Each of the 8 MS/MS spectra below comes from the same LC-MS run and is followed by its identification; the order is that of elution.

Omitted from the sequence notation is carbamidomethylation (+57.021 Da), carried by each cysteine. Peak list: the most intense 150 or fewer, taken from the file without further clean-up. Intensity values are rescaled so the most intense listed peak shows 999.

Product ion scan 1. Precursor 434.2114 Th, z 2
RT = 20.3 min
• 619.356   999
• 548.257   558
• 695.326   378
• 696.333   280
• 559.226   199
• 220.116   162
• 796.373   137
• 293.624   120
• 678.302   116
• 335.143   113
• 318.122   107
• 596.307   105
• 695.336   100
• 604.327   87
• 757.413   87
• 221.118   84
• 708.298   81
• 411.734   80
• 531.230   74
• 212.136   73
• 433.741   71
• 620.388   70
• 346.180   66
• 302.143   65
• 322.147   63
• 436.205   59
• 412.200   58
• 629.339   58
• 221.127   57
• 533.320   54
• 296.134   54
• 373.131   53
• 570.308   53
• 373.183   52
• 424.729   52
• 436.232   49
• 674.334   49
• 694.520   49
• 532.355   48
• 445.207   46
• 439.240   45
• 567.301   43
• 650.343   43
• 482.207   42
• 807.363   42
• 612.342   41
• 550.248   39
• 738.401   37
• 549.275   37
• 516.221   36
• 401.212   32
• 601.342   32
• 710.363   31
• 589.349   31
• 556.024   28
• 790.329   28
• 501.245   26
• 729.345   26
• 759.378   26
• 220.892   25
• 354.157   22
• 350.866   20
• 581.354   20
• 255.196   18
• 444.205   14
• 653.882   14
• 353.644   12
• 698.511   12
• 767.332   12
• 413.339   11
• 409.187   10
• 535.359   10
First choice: ATFNVCR
How sure: fairly high
Backbone bonds with an ion: 3 of 6 | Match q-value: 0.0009 | Species: Flavobacterium johnsoniae | Order not shown by the fragments: N4-R7
Fragment assignments:
- 548.257: y4
- 695.326: y5
- 696.333: y5 M+1
- 796.373: y6
- 678.302: y5-NH3
- 318.122: y2-NH3
- 531.230: y4-NH3

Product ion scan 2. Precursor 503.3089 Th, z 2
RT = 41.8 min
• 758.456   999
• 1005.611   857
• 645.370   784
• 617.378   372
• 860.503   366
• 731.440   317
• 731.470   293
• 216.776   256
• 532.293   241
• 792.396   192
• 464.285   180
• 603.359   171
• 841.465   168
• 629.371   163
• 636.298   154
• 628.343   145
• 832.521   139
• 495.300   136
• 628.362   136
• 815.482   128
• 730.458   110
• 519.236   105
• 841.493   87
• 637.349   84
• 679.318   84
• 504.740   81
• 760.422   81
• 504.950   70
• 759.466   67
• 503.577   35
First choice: RVEFLITK
How sure: fairly high
Backbone bonds with an ion: 3 of 7 | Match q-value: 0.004 | Order not shown by the fragments: R1-F4, T7-K8
Fragment assignments:
- 758.456: b6
- 1005.611: p
- 645.370: b5
- 617.378: a5
- 532.293: b4
- 628.343: b5-NH3
- 730.458: a6
- 841.493: b7-H2O
- 759.466: b6 M+1

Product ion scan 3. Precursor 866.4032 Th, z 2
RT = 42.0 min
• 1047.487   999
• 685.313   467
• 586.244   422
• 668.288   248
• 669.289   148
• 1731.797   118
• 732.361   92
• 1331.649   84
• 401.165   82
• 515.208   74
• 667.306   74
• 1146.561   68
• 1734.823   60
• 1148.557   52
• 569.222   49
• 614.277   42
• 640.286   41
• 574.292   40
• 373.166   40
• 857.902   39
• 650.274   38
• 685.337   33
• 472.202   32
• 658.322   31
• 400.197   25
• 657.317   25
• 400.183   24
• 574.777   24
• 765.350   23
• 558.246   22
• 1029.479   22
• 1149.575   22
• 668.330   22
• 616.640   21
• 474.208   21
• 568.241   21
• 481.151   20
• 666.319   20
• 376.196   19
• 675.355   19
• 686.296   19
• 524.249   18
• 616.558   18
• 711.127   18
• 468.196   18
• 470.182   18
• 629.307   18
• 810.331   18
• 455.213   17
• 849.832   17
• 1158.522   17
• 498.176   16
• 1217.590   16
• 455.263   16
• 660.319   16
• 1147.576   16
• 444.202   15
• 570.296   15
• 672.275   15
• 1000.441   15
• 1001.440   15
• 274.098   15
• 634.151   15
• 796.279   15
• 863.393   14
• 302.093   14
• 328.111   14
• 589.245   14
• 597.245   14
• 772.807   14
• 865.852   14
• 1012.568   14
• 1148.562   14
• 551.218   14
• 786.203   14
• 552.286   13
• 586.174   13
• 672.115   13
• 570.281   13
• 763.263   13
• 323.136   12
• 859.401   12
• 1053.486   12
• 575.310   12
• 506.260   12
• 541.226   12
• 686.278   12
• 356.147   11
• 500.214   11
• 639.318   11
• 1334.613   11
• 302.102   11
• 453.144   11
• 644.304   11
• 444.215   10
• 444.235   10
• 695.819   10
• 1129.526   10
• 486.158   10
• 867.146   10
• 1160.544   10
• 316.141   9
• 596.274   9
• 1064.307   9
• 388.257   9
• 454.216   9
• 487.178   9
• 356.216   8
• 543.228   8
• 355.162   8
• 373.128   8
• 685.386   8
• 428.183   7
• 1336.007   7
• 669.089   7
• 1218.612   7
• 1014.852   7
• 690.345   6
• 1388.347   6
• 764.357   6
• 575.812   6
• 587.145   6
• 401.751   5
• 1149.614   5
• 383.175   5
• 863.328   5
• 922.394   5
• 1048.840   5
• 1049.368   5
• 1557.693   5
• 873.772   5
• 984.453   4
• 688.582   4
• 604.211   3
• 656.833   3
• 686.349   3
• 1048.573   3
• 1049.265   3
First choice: DDAVNAVPSMGTPTGGSR
How sure: high
Backbone bonds with an ion: 10 of 17 | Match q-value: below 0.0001 | Order not shown by the fragments: D1-A3, P8-S9, G11-T12, P13-T14, G15-S17
Fragment assignments:
- 1047.487: y11
- 685.313: b7
- 586.244: b6
- 668.288: b7-NH3
- 669.289: b7-NH3 M+1
- 1731.797: p
- 732.361: y8
- 1331.649: y14
- 401.165: b4
- 515.208: b5
- 667.306: b7-H2O
- 1146.561: y12
- 569.222: b6-NH3
- 574.292: y6
- 857.902: p-NH3^2+
- 658.322: y7-NH3
- 657.317: y14-H2O^2+
- 400.183: internal DAVN
- 765.350: b8-NH3
- 1029.479: y11-H2O
- 568.241: b6-H2O
- 666.319: y14^2+
- 376.196: y4
- 524.249: y11^2+
- 1158.522: b12
- 498.176: b5-NH3
- 1217.590: y13
- 1000.441: b10
- 1001.440: b10 M+1
- 274.098: a3
- 863.393: y9
- 302.102: b3
- 1129.526: y12-NH3
- 764.357: b8-H2O
- 1557.693: b17

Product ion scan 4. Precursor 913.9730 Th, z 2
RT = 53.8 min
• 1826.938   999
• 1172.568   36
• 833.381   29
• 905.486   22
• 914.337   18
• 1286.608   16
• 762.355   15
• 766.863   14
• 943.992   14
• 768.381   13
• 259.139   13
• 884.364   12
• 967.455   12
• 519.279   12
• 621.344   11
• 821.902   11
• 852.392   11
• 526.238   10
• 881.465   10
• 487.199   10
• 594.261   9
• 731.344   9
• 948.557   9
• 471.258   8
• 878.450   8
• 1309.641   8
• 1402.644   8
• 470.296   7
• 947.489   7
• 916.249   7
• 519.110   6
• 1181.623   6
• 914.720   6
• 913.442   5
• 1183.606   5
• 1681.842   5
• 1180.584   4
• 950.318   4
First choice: ALIKDNPELADELEEK
How sure: fairly high
Backbone bonds with an ion: 8 of 15 | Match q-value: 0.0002 | Species: Flavobacterium johnsoniae | Order not shown by the fragments: I3-D5, P7-E8, D11-E12, L13-K16
Fragment assignments:
- 1826.938: p
- 1172.568: y10
- 833.381: y7
- 1286.608: y11
- 762.355: y6
- 821.902: y14^2+
- 881.465: b8
- 878.450: y15^2+
- 1309.641: b12

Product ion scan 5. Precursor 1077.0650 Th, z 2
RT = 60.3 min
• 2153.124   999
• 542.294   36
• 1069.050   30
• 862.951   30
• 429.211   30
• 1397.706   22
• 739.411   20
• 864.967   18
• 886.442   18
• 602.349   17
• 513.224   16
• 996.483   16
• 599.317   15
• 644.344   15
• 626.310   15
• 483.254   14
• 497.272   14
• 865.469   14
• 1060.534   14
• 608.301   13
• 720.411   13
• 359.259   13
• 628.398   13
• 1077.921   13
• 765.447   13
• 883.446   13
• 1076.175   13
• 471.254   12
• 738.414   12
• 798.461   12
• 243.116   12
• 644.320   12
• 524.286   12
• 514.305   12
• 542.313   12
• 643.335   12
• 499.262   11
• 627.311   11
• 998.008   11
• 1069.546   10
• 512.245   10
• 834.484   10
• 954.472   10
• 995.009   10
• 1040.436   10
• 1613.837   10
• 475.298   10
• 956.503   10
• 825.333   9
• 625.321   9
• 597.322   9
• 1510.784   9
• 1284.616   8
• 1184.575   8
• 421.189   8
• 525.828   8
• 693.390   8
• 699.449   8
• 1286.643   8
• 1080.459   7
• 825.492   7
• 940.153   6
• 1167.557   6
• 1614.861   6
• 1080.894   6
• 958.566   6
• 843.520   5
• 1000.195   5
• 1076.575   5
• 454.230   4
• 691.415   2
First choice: AATNAITIITNNSEHQDLVK
How sure: fairly high
Backbone bonds with an ion: 9 of 19 | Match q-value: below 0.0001 | Order not shown by the fragments: A1-A5, T10-E14, Q16-D17, V19-K20
Fragment assignments:
- 2153.124: p
- 542.294: b6
- 862.951: y15^2+
- 429.211: b5
- 1397.706: y12
- 739.411: y6
- 602.349: y5
- 626.310: b7-NH3
- 359.259: y3
- 738.414: b8-H2O
- 524.286: b6-H2O
- 643.335: b7
- 627.311: b7-NH3 M+1
- 954.472: b18^2+
- 995.009: b19-H2O^2+
- 625.321: b7-H2O
- 1510.784: y13
- 1284.616: y11

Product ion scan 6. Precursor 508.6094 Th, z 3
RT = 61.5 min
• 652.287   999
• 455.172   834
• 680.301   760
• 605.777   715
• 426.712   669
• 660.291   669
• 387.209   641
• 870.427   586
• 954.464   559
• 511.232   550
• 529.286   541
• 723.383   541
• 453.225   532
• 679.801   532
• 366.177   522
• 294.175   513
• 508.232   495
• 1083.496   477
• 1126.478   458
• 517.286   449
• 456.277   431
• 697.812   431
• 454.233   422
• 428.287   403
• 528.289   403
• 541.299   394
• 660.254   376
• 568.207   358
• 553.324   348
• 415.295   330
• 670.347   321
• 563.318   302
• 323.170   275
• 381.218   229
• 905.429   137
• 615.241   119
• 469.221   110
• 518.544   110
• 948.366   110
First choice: VKDLPTENVFSFK
How sure: high
Backbone bonds with an ion: 6 of 12 | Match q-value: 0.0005 | Species: Flavobacterium johnsoniae | Order not shown by the fragments: V1-L4, E7-V9, F12-K13
Fragment assignments:
- 426.712: y7-H2O^2+
- 870.427: y7
- 954.464: y8-NH3
- 723.383: y6-H2O
- 294.175: y2
- 456.277: b4
- 528.289: y4
- 553.324: b5
- 381.218: y3

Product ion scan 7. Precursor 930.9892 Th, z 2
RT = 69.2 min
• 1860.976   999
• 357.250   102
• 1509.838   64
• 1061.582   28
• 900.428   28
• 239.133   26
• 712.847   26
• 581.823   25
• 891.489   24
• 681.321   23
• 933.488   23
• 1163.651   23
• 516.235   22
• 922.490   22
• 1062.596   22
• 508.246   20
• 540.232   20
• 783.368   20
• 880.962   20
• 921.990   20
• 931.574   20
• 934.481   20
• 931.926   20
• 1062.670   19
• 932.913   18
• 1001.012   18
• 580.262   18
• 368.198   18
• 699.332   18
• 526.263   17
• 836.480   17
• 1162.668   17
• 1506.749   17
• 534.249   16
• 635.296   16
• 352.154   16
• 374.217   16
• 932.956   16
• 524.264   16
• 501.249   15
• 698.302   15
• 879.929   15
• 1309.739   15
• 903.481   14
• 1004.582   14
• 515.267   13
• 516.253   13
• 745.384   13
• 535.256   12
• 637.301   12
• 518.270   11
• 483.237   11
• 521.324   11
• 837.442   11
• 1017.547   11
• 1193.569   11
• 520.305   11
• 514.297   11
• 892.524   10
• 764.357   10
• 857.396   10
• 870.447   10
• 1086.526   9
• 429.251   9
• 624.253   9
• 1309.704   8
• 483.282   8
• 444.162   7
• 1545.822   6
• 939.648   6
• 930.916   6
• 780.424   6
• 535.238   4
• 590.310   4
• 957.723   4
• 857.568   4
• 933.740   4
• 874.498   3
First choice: TSYSLFTGLGGKEYPLK
How sure: high
Backbone bonds with an ion: 8 of 16 | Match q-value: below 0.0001 | Species: Flavobacterium johnsoniae | Order not shown by the fragments: T1-Y3, S4-L5, G10-E13, P15-K17
Fragment assignments:
- 1860.976: p
- 357.250: y3
- 1509.838: y14
- 1061.582: y10
- 581.823: y11^2+
- 891.489: y8
- 681.321: b6-H2O
- 922.490: p-H2O^2+ M+1
- 921.990: p-H2O^2+
- 699.332: b6
- 1162.668: y11
- 534.249: b5-H2O
- 352.154: b3
- 1309.739: y12
- 1004.582: y9
- 535.256: b5-H2O M+1
- 520.305: y4
- 857.396: b8

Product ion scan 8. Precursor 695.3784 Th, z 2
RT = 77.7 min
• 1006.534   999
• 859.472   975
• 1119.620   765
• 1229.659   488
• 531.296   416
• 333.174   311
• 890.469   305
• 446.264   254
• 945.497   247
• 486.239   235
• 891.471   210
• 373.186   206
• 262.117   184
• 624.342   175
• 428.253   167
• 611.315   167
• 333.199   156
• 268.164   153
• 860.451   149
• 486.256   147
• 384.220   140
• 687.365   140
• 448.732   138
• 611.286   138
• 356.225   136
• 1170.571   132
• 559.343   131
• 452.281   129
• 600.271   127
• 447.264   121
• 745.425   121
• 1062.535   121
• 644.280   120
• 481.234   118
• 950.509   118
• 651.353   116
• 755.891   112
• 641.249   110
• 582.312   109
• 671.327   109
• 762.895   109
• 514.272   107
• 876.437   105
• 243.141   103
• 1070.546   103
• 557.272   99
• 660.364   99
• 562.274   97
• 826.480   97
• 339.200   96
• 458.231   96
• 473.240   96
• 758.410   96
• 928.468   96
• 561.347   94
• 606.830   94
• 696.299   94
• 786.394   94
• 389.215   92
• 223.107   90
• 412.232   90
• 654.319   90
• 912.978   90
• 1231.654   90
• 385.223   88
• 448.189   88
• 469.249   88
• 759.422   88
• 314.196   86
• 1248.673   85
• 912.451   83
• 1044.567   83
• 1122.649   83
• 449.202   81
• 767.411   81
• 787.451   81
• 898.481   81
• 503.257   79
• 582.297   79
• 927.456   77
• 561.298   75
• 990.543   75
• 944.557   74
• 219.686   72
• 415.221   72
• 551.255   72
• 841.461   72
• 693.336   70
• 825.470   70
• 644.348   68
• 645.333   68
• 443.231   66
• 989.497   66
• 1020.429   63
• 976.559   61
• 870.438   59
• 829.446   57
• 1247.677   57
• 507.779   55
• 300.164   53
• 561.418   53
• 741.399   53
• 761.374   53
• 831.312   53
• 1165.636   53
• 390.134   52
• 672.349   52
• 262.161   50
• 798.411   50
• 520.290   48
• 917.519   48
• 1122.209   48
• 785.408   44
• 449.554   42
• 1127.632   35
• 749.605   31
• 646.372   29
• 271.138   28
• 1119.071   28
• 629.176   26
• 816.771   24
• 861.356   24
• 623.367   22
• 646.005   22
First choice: AAQLFNWIIEGK
How sure: high
Backbone bonds with an ion: 8 of 11 | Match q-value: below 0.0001 | Species: Flavobacterium johnsoniae | Order not shown by the fragments: E10-K12
Fragment assignments:
- 1006.534: y8
- 859.472: y7
- 1119.620: y9
- 1229.659: y10-H2O
- 531.296: b5
- 333.174: y3
- 446.264: y4
- 262.117: internal FN
- 624.342: y10^2+
- 428.253: y4-H2O
- 384.220: b4
- 559.343: y5
- 447.264: y4 M+1
- 745.425: y6
- 651.353: y11-NH3^2+
- 514.272: b5-NH3
- 243.141: a3
- 389.215: internal QLF
- 1248.673: y10 M+1
- 503.257: internal QLFN
- 841.461: y7-H2O
- 645.333: b6
- 989.497: y8-NH3
- 1247.677: y10
- 271.138: b3

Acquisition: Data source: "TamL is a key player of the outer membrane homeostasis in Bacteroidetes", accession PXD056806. The sample is from Flavobacterium johnsoniae. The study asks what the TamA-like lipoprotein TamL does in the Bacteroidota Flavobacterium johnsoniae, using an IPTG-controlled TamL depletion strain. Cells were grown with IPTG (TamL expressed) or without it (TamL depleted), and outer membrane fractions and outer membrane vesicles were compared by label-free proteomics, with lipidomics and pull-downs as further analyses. The sample: medium: CYE medium. Protease used: trypsin. The mass spectrometer used for acquisition was timsTOF Pro.